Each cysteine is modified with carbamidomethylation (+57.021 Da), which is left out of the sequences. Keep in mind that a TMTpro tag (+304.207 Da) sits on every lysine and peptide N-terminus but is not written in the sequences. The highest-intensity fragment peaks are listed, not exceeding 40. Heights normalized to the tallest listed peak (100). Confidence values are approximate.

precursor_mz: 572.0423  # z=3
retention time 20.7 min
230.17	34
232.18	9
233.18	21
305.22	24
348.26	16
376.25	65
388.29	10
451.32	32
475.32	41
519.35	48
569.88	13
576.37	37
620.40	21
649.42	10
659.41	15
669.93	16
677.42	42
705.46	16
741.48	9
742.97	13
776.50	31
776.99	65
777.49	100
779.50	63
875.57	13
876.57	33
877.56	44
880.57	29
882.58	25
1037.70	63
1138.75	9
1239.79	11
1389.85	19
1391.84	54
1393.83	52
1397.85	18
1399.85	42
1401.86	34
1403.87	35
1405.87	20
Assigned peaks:
305.22 tag ion
348.26 a1
376.25 b1
451.32 y1
475.32 b2
519.35 y4(2+)
569.88 y5(2+)
576.37 b3
620.40 y6(2+)
649.42 a4
659.41 b4-H2O
669.93 y7(2+)
677.42 b4
1037.70 y4
1138.75 y5
1239.79 y6
Candidates, best first:
1) AVTTPGKK 0.99
Modifications: only the fixed ones
Elemental formula: C59[13C]21H139N13[15N]6O20
Calculated mass: 1713.0970 Da
Bonds covered: 5 of 7
Neutral mass: 1713.105 Da

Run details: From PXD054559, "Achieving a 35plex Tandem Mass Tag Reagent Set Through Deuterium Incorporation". Source organism: Homo sapiens. Sample conditions: material: cells. For digestion, trypsin was used. Fragmentation mode: HCD.